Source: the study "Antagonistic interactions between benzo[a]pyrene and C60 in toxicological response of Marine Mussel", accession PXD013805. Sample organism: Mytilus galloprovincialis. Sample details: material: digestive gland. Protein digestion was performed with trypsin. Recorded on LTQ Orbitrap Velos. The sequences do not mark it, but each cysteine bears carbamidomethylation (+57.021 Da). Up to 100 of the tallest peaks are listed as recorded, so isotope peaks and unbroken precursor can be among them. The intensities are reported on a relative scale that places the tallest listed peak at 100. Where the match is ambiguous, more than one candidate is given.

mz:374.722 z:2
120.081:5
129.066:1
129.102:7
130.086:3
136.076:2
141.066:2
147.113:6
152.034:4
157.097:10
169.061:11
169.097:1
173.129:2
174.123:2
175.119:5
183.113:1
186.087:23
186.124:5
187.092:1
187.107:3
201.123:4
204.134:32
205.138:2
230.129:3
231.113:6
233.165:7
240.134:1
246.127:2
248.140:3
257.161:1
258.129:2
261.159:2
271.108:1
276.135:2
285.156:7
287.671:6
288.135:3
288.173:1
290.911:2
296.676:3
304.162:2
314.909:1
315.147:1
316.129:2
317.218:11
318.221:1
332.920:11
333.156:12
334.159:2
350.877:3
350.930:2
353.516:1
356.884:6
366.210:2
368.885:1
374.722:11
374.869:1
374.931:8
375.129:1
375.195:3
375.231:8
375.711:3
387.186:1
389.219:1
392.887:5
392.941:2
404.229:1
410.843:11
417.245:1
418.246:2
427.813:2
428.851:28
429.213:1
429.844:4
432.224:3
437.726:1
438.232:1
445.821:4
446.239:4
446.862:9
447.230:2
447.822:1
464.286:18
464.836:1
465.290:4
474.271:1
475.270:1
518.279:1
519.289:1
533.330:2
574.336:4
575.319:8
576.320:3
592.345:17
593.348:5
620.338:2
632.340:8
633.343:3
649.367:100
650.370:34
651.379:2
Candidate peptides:
* VGQFIGK: very high
Backbone bonds with an ion: 6 of 6 | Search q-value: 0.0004 | Measured neutral mass: 747.429 Da
Peak annotations: 120.081 [imm(F)], 129.102 [a2], 130.086 [y1-NH3], 147.113 [y1], 157.097 [b2], 186.087 [int GQ], 186.124 [y2-H2O], 187.092 [int GQ M+1], 187.107 [y2-NH3], 204.134 [y2], 205.138 [y2 M+1], 233.165 [int FI-CO], 248.140 [int QF-CO], 257.161 [a3], 261.159 [int FI], 276.135 [int QF], 285.156 [b3], 296.676 [y5++], 317.218 [y3], 318.221 [y3 M+1], 333.156 [int GQF], 334.159 [int GQF M+1], 366.210 [parent-NH3++], 374.722 [parent++], 389.219 [int QFI], 404.229 [a4], 432.224 [b4], 446.239 [int GQFI], 464.286 [y4], 465.290 [y4 M+1], 575.319 [y5-NH3], 576.320 [y5-NH3 M+1], 592.345 [y5], 593.348 [y5 M+1], 632.340 [y6-NH3], 633.343 [y6-NH3 M+1], 649.367 [y6], 650.370 [y6 M+1], 651.379 [y6 M+2]